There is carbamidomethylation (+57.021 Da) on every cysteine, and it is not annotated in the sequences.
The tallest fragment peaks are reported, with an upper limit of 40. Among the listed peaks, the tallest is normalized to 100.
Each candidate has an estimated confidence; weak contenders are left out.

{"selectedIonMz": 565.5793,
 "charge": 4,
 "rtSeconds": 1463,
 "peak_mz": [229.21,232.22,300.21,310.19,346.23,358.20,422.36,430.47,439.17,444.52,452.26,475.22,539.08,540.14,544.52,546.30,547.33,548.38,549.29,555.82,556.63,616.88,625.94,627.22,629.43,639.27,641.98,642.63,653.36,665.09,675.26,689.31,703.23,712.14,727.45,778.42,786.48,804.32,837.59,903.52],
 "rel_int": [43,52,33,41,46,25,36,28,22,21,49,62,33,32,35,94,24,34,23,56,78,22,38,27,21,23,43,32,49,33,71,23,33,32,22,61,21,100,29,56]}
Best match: SGPK(+6.02)PFSAPK(+6.02)PQTSPSPK(+6.02)PATK(+6.02) [fairly confident]
Mods: a heavy SILAC label on K4, a heavy SILAC label on K10, a heavy SILAC label on K18 and a heavy SILAC label on K22
Elemental formula: C77[13C]24H163N27O30
Calculated monoisotopic mass: 2258.2864 Da
Intensity explained: 35%
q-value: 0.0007
Protein: Adenylyl cyclase-associated protein 1 (Cap1, P40124)
Protein positions: 294-315
Observed mass: 2258.288 Da
Assigned peaks: 358.20 b4-H2O+; 422.36 y4+; 475.22 b14+++; 556.63 y5+; 616.88 y12-H2O++; 625.94 y12++; 653.36 y6+; 689.31 b7-H2O+; 712.14 b14++; 778.42 b8+; 804.32 b16++; 837.59 y8+

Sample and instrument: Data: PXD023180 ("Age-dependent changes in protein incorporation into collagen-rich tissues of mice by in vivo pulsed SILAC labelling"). organism=Mus musculus. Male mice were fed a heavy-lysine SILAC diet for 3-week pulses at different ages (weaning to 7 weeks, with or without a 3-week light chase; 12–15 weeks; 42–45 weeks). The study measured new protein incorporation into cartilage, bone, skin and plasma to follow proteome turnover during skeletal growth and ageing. Sample details: treatment: pulsed SILAC heavy lysine diet. Peptides were generated by digestion with trypsin. The peptide ions were fragmented by CID. Fragment tolerance: 0.5 m/z.